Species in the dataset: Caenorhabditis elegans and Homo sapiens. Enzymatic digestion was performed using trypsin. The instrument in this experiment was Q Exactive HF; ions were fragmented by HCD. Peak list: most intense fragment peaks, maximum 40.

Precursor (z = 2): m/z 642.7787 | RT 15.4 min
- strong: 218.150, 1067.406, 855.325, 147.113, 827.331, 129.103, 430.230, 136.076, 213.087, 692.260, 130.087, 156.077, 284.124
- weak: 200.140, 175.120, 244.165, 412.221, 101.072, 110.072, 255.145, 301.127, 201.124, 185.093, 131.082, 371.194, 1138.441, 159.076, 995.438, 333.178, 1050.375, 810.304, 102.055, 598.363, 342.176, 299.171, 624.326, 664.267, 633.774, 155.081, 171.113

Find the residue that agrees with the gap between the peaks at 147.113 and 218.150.
Peak-to-peak difference 71.037; matches alanine (A), residue mass 71.037.

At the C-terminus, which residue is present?
It is lysine (K).

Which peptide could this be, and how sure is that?
RC[Carbamidomethyl]ASC[Carbamidomethyl]GYPDAK
Confidence: 99%

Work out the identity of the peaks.
147.113 = y1 | 218.150 = y2 | 333.178 = y3 | 430.230 = y4 | 692.260 = b6 | 855.325 = b7 | 1067.406 = b9 | 1138.441 = b10 | 129.103 = y1-H2O | 130.087 = y1-NH3 | 200.140 = y2-H2O | 201.124 = y2-NH3 | 412.221 = y4-H2O | 1050.375 = b9-NH3 | 664.267 = a6 | 827.331 = a7 | 633.774 = prec-H2O++ | 131.082 = int. AS-CO | 159.076 = int. AS | 185.093 = int. PD-CO | 213.087 = int. PD | 284.124 = int. PDA | 136.076 = imm(Y)

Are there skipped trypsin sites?
1 in total, after R1.

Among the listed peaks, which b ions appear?
b6, b7, b9 and b10.